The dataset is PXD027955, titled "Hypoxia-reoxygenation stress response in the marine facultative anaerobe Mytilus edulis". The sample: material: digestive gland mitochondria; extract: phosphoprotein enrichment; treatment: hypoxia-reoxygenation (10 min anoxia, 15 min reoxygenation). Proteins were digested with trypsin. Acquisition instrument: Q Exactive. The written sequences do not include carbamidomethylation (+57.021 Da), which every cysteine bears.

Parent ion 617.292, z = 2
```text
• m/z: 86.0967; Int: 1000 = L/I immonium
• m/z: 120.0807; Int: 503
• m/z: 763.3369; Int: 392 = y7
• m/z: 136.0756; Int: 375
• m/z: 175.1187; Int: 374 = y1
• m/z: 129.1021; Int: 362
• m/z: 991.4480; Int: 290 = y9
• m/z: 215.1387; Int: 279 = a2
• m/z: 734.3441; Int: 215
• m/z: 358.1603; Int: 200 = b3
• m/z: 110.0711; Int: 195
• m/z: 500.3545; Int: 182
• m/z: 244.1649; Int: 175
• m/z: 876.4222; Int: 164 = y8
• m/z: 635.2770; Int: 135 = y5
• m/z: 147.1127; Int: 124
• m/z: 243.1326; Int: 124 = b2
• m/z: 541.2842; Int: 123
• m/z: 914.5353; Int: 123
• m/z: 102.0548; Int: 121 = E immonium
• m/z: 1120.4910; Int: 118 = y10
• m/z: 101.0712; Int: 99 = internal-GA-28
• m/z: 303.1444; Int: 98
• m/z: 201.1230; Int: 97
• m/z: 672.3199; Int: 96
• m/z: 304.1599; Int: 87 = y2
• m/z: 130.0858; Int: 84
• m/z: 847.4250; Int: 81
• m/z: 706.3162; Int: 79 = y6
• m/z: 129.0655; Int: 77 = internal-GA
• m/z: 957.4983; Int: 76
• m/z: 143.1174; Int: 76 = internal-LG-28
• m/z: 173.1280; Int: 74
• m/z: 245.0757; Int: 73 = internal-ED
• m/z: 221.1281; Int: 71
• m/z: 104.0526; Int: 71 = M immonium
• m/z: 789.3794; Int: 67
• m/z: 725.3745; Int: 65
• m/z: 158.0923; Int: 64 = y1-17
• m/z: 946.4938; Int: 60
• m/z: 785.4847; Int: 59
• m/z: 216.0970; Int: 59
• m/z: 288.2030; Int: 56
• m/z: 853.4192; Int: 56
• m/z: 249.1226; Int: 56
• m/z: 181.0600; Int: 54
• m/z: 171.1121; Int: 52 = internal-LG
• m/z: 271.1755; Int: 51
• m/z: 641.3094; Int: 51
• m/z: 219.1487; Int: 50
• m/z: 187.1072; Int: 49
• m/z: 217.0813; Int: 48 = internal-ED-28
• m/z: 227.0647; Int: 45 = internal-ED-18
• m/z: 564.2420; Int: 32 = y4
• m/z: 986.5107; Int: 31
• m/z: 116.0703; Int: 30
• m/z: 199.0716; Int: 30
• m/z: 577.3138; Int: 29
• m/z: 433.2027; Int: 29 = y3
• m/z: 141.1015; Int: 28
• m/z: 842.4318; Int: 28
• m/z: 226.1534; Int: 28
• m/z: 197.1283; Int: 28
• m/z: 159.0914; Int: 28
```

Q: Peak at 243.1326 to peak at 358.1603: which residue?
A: Subtraction gives 115.0277, which matches the residue mass of aspartate (D) (115.0269).

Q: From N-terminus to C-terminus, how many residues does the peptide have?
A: Peptide length = 11 residues.

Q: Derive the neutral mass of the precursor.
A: It is 1232.569 Da, since (m/z − 1.00728) × 2 gives that value.

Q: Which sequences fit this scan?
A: IEDLGAAMEER
Probability correct: 0.99